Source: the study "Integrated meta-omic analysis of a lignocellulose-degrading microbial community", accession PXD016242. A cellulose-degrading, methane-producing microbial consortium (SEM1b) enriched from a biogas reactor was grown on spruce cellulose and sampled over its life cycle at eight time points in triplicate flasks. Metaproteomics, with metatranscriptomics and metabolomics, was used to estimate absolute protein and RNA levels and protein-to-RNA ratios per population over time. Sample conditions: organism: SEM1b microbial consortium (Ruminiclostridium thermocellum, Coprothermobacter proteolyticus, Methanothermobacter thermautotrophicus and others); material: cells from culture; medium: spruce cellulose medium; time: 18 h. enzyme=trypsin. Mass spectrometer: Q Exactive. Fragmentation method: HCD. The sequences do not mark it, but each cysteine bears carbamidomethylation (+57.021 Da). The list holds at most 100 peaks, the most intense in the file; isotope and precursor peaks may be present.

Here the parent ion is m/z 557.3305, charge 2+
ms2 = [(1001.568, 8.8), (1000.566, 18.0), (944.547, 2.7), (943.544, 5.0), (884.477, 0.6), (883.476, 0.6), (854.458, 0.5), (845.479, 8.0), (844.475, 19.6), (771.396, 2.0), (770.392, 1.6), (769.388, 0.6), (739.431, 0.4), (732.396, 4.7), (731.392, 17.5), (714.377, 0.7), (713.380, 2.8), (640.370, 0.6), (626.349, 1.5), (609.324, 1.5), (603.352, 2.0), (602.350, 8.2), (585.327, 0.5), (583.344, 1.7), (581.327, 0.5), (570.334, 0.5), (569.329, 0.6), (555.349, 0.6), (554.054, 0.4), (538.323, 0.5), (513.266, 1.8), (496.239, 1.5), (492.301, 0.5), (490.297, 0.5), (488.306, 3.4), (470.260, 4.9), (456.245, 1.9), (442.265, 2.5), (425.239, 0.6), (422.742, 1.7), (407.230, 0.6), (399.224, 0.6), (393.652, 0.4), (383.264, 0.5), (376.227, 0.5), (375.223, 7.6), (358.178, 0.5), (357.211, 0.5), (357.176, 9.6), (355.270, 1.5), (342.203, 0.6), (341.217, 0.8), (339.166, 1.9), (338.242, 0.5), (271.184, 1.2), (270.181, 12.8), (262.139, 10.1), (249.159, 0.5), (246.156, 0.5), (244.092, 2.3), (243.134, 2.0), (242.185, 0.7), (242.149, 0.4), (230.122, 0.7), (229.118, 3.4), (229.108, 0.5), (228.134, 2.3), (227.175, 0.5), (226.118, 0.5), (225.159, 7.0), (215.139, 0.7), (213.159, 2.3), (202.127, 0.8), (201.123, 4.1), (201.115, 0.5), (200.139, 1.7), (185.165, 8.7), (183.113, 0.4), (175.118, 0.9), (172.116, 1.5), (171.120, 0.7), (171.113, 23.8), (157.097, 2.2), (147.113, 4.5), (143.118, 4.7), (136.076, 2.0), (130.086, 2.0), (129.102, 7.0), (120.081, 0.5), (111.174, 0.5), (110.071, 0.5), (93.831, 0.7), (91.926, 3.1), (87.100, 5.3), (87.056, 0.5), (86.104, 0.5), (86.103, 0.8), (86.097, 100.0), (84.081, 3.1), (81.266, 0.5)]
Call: IGVIENLIDK
Probability: 99%
PTMs: none
Monoisotopic mass: 1112.6441 Da
Mass error: +2.1 ppm
Intensity explained: 88%
Backbone bonds with an ion: 9 of 9
Source protein: Phosphoglycerate kinase (pgk, A3DBQ0)
Species: Acetivibrio thermocellus
Precursor neutral mass: 1112.646 Da
Order not fixed by the main ion series: none
Ion assignments: 84.081: Imm-K-NH3 | 86.097: Imm-L/I | 87.056: Imm-N | 129.102: y1-H2O | 130.086: y1-NH3 | 143.118: a2 | 147.113: y1 | 157.097: int(GV) | 171.113: b2 | 172.116: b2 13C | 185.165: int(VI-CO) | 200.139: int(NL-CO) | 201.123: int(ID-CO) | 202.127: int(ID-CO) 13C | 213.159: int(VI) | 215.139: int(IE-CO) | 227.175: int(LI) | 228.134: int(NL) | 229.118: int(ID) | 230.122: int(ID) 13C | 242.185: a3 | 243.134: int(IE) | 244.092: int(EN) | 262.139: y2 | 270.181: b3 | 271.184: b3 13C | 339.166: int(IEN-H2O) | 341.217: int(NLI) | 342.203: int(VIE) | 355.270: a4 | 357.176: int(IEN) | 357.211: y3-H2O | 358.178: int(IEN) 13C | 375.223: y3 | 376.227: y3 13C | 383.264: b4 | 399.224: int(GVIE) | 422.742: y7++ | 456.245: int(VIEN) | 470.260: int(IENL) | 488.306: y4 | 585.327: y5-NH3 | 602.350: y5 | 603.352: y5 13C | 609.324: b6-NH3 | 626.349: b6 | 713.380: y6-H2O | 714.377: y6-H2O 13C | 731.392: y6 | 732.396: y6 13C | 739.431: b7 | 844.475: y7 | 845.479: y7 13C | 943.544: y8 | 944.547: y8 13C | 1000.566: y9 | 1001.568: y9 13C